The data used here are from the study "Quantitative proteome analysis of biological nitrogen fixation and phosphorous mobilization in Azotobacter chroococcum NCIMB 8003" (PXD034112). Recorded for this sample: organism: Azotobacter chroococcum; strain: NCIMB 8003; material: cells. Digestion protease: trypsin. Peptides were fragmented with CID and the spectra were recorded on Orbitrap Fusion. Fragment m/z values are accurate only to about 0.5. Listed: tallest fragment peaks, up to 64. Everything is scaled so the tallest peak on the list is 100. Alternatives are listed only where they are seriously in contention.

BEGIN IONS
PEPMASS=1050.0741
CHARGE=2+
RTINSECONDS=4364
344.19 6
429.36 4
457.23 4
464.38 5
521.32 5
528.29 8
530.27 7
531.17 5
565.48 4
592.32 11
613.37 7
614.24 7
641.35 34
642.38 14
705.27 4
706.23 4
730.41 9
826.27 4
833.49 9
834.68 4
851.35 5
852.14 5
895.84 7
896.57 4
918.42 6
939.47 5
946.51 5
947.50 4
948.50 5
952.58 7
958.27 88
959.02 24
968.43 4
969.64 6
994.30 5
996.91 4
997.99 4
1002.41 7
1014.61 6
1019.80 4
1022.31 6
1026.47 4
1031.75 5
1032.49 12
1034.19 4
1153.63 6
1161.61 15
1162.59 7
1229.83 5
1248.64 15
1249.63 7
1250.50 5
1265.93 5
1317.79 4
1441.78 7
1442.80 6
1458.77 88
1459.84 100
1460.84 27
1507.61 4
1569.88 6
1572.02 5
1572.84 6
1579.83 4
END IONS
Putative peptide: LAPDMLPLSSQIQIASDTAK
How sure: high
Modified residues: none
Elemental formula: C91H155N23O31S
Cleavages seen: 9 of 19
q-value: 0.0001
Residues the ladder does not order: L1-A2, P3-M5, P7-L8, S10-Q11, I12-Q13, S16-K20
Annotated peaks: y14 M+1 (1459.84); y18²⁺ (958.27); y14 (1458.77); b6 (641.35); y12 (1248.64); y11 (1161.61); b6 M+1 (642.38); y6 (592.32); y8 or b8-H2O (833.49); b5 (528.29); y14-NH3 (1441.78); a6 (613.37); y11 M+1 (1162.59); b11 (1153.63); y15 M+1 (1572.84); y14-NH3 M+1 (1442.80); b8 (851.35); y15 (1572.02); y5 (521.32); y9 (946.51); y7 (705.27); y9 M+1 (947.50)